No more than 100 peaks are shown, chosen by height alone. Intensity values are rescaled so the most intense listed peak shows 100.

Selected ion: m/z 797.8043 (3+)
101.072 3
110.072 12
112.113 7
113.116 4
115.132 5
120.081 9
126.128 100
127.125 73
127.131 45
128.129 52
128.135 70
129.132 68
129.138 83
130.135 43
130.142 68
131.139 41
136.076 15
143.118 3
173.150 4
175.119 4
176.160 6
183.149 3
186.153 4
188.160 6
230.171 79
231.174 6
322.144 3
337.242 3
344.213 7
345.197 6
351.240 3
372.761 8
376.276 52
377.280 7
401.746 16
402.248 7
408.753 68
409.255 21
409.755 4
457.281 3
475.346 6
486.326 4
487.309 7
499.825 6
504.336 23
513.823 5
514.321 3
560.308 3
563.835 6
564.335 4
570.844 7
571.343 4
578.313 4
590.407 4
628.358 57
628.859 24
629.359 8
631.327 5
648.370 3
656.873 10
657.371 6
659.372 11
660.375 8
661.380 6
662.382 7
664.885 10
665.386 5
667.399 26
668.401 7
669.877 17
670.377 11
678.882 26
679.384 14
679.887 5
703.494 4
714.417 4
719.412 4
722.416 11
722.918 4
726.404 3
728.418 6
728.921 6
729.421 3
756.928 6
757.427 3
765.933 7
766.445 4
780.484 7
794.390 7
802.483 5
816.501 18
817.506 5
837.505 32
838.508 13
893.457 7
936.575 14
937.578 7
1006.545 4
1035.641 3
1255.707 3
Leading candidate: [+229.1629]-NK[+229.1629]DPLNDTVVGLYQK[+229.1629] 99%
Modified residues: a TMT 6/10/11-plex tag on the N-terminus, a TMT 6/10/11-plex tag on K2 and a TMT 6/10/11-plex tag on K15 | Calculated monoisotopic mass: 2390.3778 Da | Precursor error: +5.5 ppm | Bonds covered: 14 of 14 | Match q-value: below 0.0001 | Precursor neutral mass: 2390.391 Da | Stretches of unproven order: none
Peak labels: 376.276 = y1+, 504.336 = y2+, 667.399 = y3+, 780.484 = y4+, 837.505 = y5+, 936.575 = y6+, 1035.641 = y7+, 344.213 = b1+, 351.240 = b2++, 816.501 = b3+, 408.753 = b3++, 457.281 = b4++, 513.823 = b5++, 570.844 = b6++, 1255.707 = b7+, 628.358 = b7++, 678.882 = b8++, 728.418 = b9++, 486.326 = y2-H2O+, 487.309 = y2-NH3+, 669.877 = b8-H2O++, 719.412 = b9-H2O++, 101.072 = immonium Q, 136.076 = immonium Y, 230.171 = intact tag, 126.128 = reporter, 127.125 = reporter, 127.131 = reporter, 128.129 = reporter, 128.135 = reporter, 129.132 = reporter, 129.138 = reporter, 130.135 = reporter, 130.142 = reporter, 131.139 = reporter, 231.174 = intact tag 13C, 377.280 = y1+ 13C, 409.255 = b3++ 13C, 409.755 = b3++ 13C2, 514.321 = b5++ 13C, 571.343 = b6++ 13C, 628.859 = b7++ 13C, 629.359 = b7++ 13C2, 668.401 = y3+ 13C, 670.377 = b8-H2O++ 13C, 679.384 = b8++ 13C, 679.887 = b8++ 13C2, 728.921 = b9++ 13C, 729.421 = b9++ 13C2, 817.506 = b3+ 13C, 838.508 = y5+ 13C, 937.578 = y6+ 13C

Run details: Sample origin: Mus musculus. Recorded for this sample: material: skeletal muscle. Protein cleavage by trypsin. Acquired on Q Exactive HF.